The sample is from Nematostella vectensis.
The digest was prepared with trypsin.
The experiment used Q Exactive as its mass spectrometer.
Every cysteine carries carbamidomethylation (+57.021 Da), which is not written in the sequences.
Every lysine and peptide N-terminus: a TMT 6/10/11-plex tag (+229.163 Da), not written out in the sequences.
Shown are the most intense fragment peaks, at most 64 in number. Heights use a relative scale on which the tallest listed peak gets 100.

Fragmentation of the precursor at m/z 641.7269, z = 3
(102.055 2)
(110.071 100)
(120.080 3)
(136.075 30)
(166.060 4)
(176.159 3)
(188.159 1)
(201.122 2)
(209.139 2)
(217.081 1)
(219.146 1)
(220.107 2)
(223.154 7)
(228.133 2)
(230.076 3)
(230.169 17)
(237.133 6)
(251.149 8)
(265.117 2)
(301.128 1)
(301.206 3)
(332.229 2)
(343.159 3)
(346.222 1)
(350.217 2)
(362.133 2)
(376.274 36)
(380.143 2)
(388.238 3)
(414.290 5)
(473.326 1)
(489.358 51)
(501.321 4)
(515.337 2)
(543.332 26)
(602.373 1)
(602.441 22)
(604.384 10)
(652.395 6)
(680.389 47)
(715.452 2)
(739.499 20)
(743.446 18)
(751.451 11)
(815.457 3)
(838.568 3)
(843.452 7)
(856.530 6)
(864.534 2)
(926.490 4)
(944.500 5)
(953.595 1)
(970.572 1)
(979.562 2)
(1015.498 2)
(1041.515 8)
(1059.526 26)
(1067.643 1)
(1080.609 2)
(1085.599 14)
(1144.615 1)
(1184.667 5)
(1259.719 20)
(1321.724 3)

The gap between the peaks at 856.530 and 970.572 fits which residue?
Observed difference: 114.042. Matching residue: asparagine (N). Residue mass: 114.043.

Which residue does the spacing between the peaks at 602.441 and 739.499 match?
The interval measures 137.058 and matches histidine (H), residue mass 137.059.

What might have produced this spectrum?
GTIEIINDVHLIK (secure)

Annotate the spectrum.
102.055 immonium E, 110.071 immonium H, 209.139 VH-CO internal, 223.154 HL-CO internal, 228.133 IN internal, 230.076 ND internal, 230.169 intact tag, 237.133 VH internal, 251.149 HL internal, 343.159 IND internal, 350.217 VHL internal, 376.274 y1, 388.238 b2, 473.326 a3, 489.358 y2, 501.321 b3, 602.441 y3, 715.452 a5, 739.499 y4, 743.446 b5, 838.568 y5, 856.530 b6, 953.595 y6, 970.572 b7, 1067.643 y7, 1085.599 b8, 1184.667 b9, 1321.724 b10

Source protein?
60S acidic ribosomal protein P0 (NEMVEDRAFT_v1g237425, A7SQ36), residues 150 to 162.

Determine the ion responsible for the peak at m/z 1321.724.
The signal at m/z 1321.724 corresponds to b10, namely the first 10 residues (GTIEIINDVH), charge 1+.

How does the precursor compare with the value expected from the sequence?
theoretical_mz=641.7275; error=-0.9 ppm.

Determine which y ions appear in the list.
y1, y2, y3, y4, y5, y6 and y7.